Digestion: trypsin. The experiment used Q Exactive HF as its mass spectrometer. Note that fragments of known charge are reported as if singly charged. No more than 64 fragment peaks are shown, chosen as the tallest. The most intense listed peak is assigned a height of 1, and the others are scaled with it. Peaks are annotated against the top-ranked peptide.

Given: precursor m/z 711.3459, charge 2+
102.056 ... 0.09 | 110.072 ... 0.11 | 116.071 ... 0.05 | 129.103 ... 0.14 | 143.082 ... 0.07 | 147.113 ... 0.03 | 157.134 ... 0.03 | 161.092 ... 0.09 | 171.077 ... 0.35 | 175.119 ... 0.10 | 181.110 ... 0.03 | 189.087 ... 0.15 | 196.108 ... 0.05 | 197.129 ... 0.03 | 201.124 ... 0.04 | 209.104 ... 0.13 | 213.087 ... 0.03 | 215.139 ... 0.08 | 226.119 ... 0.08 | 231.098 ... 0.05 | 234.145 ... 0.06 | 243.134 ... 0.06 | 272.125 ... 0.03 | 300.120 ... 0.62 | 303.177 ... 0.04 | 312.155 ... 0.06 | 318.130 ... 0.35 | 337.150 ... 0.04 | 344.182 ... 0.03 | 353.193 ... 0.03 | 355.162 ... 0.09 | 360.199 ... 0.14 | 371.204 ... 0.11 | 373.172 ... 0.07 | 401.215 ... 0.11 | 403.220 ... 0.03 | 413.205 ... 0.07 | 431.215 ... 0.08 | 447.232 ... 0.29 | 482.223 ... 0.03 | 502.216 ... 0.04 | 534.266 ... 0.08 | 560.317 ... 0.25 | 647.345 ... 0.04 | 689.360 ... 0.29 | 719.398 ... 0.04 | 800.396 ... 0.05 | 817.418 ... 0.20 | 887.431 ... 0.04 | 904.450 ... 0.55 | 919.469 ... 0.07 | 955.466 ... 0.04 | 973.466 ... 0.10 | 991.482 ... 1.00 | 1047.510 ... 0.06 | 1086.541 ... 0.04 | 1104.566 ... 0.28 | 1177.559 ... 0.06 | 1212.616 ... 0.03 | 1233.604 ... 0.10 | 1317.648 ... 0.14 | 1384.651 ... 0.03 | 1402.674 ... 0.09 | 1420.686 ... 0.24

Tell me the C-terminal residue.
R, arginine.

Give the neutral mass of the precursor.
Computed: 1420.677 Da. Method: (m/z − 1.00728) × 2.

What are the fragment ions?
y1 +R	175.119
y3 +GA	303.177
y4 +G	360.199
y5 +S	447.232
y6 +L	560.317
y7 +E	689.360
y8 +Q	817.418
y9 +S	904.450
y10 +S	991.482
y11 +L	1104.566
y12 +E	1233.604
b2 +ST	189.087
b3 +E	318.130
b4 +L	431.215
y8-17	800.396
y9-17	887.431
y10-18	973.466
b2-18	171.077
b3-18	300.120
b4-18	413.205
a2	161.092
a4	403.220
LS internal	201.124
TE-18 internal	213.087
EL-28 internal	215.139
TE internal	231.098
EL internal	243.134
TEL internal	344.182
immonium E	102.056

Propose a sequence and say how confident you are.
  STELSSQELSGGAR, 99%

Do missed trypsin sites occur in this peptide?
Zero.